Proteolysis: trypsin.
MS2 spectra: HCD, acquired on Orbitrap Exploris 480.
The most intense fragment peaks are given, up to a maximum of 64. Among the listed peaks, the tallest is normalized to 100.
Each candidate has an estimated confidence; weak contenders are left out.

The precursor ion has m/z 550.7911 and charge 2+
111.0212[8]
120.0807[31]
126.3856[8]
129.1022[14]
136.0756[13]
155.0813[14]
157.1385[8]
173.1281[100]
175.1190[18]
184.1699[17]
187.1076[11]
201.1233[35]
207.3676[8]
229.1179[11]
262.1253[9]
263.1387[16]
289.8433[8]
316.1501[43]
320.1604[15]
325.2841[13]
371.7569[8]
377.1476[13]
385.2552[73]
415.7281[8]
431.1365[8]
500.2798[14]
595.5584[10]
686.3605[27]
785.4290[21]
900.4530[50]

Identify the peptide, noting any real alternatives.
SLDVWDPLR (99%)

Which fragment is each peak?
{"173.1281": "a2", "385.2552": "y3", "900.4530": "y7", "316.1501": "b3", "201.1233": "b2", "686.3605": "y5", "785.4290": "y6", "175.1190": "y1", "500.2798": "y4", "229.1179": "internal-LD"}

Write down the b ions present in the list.
b2 and b3.

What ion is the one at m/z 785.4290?
The annotation at m/z 785.4290 is y6, which stands for the last 6 residues (VWDPLR), charge 1+.

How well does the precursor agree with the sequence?
Error in ppm: +1.3 (calculated m/z 550.7904).

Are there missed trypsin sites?
Zero.